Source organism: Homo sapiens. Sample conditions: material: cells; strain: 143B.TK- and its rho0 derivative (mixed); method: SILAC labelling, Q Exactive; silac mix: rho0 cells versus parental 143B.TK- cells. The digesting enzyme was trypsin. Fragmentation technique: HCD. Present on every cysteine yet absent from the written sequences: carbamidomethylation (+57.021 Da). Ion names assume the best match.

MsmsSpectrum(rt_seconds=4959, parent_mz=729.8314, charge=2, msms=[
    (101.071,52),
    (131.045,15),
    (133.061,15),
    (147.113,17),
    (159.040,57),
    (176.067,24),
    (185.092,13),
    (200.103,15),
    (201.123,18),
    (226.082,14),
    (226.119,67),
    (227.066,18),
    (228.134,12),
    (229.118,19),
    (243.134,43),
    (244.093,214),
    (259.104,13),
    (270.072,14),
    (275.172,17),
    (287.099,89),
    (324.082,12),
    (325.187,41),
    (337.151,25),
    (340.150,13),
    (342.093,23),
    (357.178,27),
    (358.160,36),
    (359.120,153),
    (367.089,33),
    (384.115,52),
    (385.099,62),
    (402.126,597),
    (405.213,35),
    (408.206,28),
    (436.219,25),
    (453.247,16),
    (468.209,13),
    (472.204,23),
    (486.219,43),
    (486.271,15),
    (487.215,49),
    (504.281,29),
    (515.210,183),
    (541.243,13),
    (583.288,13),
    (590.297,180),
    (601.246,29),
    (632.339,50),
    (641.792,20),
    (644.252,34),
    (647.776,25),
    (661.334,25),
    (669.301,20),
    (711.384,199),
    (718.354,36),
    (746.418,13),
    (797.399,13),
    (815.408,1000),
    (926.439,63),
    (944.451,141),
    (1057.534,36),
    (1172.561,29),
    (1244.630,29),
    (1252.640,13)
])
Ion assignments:
m/z 147.113: y1
m/z 275.172: y3
m/z 590.297: y6
m/z 661.334: y7
m/z 718.354: y8
m/z 815.408: y9
m/z 408.206: y9(2+)
m/z 944.451: y10
m/z 1057.534: y11
m/z 1172.561: y12
m/z 159.040: b1
m/z 287.099: b2
m/z 402.126: b3
m/z 515.210: b4
m/z 644.252: b5
m/z 201.123: y2-NH3
m/z 797.399: y9-H2O
m/z 926.439: y10-H2O
m/z 270.072: b2-NH3
m/z 384.115: b3-H2O
m/z 385.099: b3-NH3
m/z 131.045: a1
m/z 259.104: a2
m/z 487.215: a4
m/z 185.092: int(PS)
m/z 226.119: int(PGA)
m/z 229.118: int(DL)
m/z 243.134: int(LE)
m/z 244.093: int(QD)
m/z 340.150: int(DLE-H2O)
m/z 357.178: int(QDL)
m/z 358.160: int(DLE)
m/z 486.219: int(QDLE)
m/z 541.243: int(PGAPSM)
m/z 101.071: immonium Q
Possible sequences:
1) (carb)-DQDLEPGAPSMGAK [very high]
Mods: carbamylation on the N-terminus; Elemental formula: C59H95N17O24S; Calculated monoisotopic mass: 1457.6457 Da; Precursor mass error: +1.8 ppm; Intensity explained: 78%; Backbone bonds with an ion: 10 of 13; Protein match: Bifunctional glutamate/proline--tRNA ligase (EPRS1, P07814); Protein positions: 1464-1477; Residues the ladder does not order: P9-M11, G12-A13